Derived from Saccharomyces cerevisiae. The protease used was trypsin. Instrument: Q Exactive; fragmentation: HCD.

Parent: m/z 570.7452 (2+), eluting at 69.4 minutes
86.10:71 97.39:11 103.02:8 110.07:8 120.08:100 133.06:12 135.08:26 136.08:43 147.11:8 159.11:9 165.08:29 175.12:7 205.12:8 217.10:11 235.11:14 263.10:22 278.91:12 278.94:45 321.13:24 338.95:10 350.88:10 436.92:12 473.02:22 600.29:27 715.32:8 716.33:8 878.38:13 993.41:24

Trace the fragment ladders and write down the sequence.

From precursor m/z 570.7452 and charge 2+, the neutral mass comes to 1139.476 Da.

y ions: C-terminus first, starting mass water plus a proton (19.018):
y1 175.12: +156.10 = R
y ion 600.29: +425.17 = residues left unassigned
y ion 715.32: +115.03 = D
y ion 878.38: +163.06 = Y
y ion 993.41: +115.03 = D
Step from the last y ion to MH+: 147.07 = F

Together the steps give FDYD{425.17}R, with each open stretch written as its mass.

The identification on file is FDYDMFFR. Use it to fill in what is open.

MFF weighs 425.177, for the gap of 425.17.
Its calculated mass is 1139.475 Da, and the precursor gives 1139.476.

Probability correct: 0.99
Fragment assignments: 120.08 is Imm-F | 136.08 is Imm-Y | 175.12 is y1 | 235.11 is a2 | 263.10 is b2 | 600.29 is y4 | 715.32 is y5 | 878.38 is y6 | 993.41 is y7